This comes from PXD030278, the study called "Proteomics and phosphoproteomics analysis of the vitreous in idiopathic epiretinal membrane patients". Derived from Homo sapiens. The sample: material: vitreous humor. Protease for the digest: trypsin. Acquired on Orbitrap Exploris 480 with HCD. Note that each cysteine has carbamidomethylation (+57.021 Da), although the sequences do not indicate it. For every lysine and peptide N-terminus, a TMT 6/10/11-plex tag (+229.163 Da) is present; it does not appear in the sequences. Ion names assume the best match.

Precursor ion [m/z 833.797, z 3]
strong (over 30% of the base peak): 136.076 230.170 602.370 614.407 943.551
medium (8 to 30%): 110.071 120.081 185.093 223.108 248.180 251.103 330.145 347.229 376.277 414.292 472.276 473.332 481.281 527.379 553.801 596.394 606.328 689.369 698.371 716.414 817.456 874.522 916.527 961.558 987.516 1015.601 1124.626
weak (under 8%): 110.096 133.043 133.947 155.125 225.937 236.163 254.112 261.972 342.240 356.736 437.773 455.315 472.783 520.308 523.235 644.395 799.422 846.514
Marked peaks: 602.370 y3 +PKE, 716.414 y4 +N, 817.456 y5 +T, 916.527 y6 +V, 1015.601 y7 +V, 414.292 b2 +AL, 527.379 b3 +L, 614.407 b4 +S, 874.522 b6 +PY, 961.558 b7 +S, 1124.626 b8 +Y, 596.394 b4-H2O, 943.551 b7-H2O, 185.093 int(SP), 223.108 int(YS-CO), 251.103 int(YS), 455.315 int(PK), 136.076 immonium Y, 230.170 cleaved tag
Rank 1: ALLSPYSYSTTAVVTNPKE
Estimated confidence: 0.99
PTMs: only the fixed ones; Backbone bonds with an ion: 11 of 18; Protein: Transthyretin (TTR, P02766); Location: 129-147; Species: Homo sapiens; Measured neutral mass: 2498.369 Da; Specificity: one end was not made by the enzyme; Order not shown by the fragments: A1-L2, P5-Y6, S9-A12, P17-E19